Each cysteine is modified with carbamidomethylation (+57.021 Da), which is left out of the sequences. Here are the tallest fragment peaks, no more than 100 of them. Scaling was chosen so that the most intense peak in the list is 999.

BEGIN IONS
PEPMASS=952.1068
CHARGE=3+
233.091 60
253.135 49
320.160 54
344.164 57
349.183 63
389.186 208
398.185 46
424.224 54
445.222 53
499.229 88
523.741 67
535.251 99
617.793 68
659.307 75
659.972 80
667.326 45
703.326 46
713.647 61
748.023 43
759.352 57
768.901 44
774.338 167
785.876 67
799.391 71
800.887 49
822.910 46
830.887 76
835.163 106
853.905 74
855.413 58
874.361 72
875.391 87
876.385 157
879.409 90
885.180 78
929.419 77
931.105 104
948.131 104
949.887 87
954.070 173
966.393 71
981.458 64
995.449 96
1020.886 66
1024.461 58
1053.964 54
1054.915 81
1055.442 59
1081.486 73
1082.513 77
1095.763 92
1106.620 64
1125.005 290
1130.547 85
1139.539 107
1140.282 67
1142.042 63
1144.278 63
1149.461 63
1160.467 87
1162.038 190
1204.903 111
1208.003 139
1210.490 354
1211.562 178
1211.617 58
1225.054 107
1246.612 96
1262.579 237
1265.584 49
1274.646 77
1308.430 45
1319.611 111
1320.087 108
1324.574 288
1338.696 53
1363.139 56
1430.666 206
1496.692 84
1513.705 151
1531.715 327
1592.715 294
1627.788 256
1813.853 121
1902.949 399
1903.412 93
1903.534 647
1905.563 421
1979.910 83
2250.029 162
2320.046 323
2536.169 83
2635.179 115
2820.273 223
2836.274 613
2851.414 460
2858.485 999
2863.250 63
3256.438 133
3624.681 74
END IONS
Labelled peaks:
b3: 320.16
y3: 349.18
b4-H2O: 389.19
internal-M[Oxidation]HL: 398.19
internal-TM[Oxidation]HL: 499.23
b5: 535.25
y5: 659.31
y6: 774.34
b16++: 822.91
y7: 875.39
b19-H2O++: 981.46
y17++: 995.45
y19++: 1081.49
y20++: 1125.01
y10: 1210.49
b12: 1262.58
b14: 1430.67
b15-H2O: 1513.71
b15: 1531.72
y14: 1592.72
b16-NH3: 1627.79
b19: 1979.91
y21: 2320.05
Best match: AFTSQASATM[Oxidation]HLPATIGDYTDFYSSR (high)
Mods: oxidation on M10
Molecular formula: C125H184N32O43S
Calculated mass: 2853.2916 Da
Explained intensity: 27%
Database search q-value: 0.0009
Protein's organism: Mus musculus
Stretches of unproven order: A1-T3, S4-Q5, A8-T9, M10-L12, P13-A14, G17-Y19, F22-Y23, S24-R26

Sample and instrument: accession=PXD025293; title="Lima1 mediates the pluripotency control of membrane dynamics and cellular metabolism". Species: Mus musculus. Experimental condition: treatment: proximity-dependent biotinylation of Lima1 interactors; extract: anti-biotin antibody enrichment of biotinylated peptides. Protease used: trypsin. Instrument used: timsTOF Pro. Charge deconvolution was applied to those fragments whose charge was readable.